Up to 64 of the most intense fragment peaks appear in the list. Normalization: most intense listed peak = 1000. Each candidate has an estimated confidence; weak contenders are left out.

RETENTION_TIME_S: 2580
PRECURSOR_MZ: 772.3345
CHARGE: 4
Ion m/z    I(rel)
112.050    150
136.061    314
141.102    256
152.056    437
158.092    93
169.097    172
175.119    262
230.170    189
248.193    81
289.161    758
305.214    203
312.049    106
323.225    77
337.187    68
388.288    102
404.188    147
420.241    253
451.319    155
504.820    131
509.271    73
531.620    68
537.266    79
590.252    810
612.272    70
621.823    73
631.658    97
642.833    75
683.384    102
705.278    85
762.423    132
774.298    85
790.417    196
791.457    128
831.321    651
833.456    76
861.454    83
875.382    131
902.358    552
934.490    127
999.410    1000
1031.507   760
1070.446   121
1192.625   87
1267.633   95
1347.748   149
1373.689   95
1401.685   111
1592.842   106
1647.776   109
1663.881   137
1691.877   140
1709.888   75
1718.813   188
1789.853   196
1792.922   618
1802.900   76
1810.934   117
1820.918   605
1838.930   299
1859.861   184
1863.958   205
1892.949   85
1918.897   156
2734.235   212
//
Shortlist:
* [TMTpro]-DGAERES[Phospho]PRPPAAAEAPAGS[Phospho]DGEDGGR: very high, 99%
Modifications: a TMTpro tag on the N-terminus, phosphorylation on S7 and phosphorylation on S20
Calculated monoisotopic mass: 3085.3100 Da
From protein: La-related protein 1 (Larp1, Q6ZQ58)
Protein positions: 62-88
Organism: Mus musculus
Residues whose order the peaks leave open: G2-A12, A16-S20, G22-E23
Assignments:
141.102 internal PA-CO
158.092 y1-NH3
169.097 internal PA
175.119 y1
289.161 y3
305.214 tag ion
337.187 internal PPAA
404.188 y4
420.241 b1
537.266 internal PPAAAE
590.252 y6
642.833 b9-H3PO4 2+
705.278 y7
774.298 y8-H3PO4
831.321 y9-H3PO4
902.358 y10-H3PO4
999.410 y11-H3PO4
1031.507 b7-H3PO4
1070.446 y12-H3PO4
1647.776 b12
1691.877 b14-H3PO4
1718.813 b13
1789.853 b14
1820.918 b15-H3PO4
1859.861 y20-H3PO4
1918.897 b15

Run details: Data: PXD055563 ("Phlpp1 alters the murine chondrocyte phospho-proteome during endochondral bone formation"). The biological material was derived from Mus musculus. Experimental condition: material: chondrocytes; extract: phosphopeptide enriched (Fe-NTA); fraction: 07. Cleavage enzyme: trypsin. The data come from Orbitrap Fusion Lumos.